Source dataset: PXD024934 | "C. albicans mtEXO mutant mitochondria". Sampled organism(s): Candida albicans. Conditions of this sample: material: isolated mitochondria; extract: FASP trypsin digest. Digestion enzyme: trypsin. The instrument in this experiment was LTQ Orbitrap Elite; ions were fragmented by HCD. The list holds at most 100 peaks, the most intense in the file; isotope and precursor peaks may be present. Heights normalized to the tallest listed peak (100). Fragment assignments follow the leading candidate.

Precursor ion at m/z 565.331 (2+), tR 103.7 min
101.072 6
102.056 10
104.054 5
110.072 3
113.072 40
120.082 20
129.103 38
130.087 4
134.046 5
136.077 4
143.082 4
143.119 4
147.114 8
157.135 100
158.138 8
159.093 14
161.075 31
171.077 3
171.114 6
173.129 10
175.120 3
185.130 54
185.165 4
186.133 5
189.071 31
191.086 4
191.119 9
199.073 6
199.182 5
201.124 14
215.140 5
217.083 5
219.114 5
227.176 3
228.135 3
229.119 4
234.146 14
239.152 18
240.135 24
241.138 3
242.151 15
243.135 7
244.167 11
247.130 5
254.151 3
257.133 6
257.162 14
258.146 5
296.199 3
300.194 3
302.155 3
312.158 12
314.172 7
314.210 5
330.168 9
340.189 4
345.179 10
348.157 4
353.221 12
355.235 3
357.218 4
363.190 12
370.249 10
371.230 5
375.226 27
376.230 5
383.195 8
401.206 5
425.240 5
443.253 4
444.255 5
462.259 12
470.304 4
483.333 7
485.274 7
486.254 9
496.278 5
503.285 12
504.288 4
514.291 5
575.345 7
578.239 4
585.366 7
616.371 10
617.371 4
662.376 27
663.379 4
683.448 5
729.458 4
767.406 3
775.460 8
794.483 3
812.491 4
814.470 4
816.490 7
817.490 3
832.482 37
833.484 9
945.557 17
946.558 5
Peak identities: 134.05 [y1]; 247.13 [y2]; 375.23 [y3]; 503.29 [y4]; 616.37 [y5]; 729.46 [y6]; 816.49 [y7]; 185.13 [b2]; 314.17 [b3]; 401.21 [b4]; 514.29 [b5]; 229.12 [y2-H2O]; 357.22 [y3-H2O]; 485.27 [y4-H2O]; 486.25 [y4-NH3]; 383.20 [b4-H2O]; 496.28 [b5-H2O]; 157.14 [a2]; 296.20 [int(SLI-H2O)]; 312.16 [int(LES-H2O)]; 314.21 [int(SLI)]; 330.17 [int(LES)]; 355.24 [int(LIQ)]; 370.25 [int(IQK)]; 443.25 [int(LESL)]; 483.33 [int(LIQK)]; 101.07 [Imm-Q]; 102.06 [Imm-E]; 158.14 [a2 13C]; 186.13 [b2 13C]; 376.23 [y3 13C]; 504.29 [y4 13C]; 617.37 [y5 13C]; 817.49 [y7 13C]
Top hit: ALESLIQKLD - secure, 99%
Mods: none
Molecular formula: C50H88N12O17
Explained intensity: 37%
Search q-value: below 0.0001
Protein: ATP synthase F(0) complex subunit e, mitochondrial (CAALFM_C400330CA, A0A1D8PL02)
Protein positions: 84-93
Protein's organism: Candida albicans
Order taken from the database: A1-L2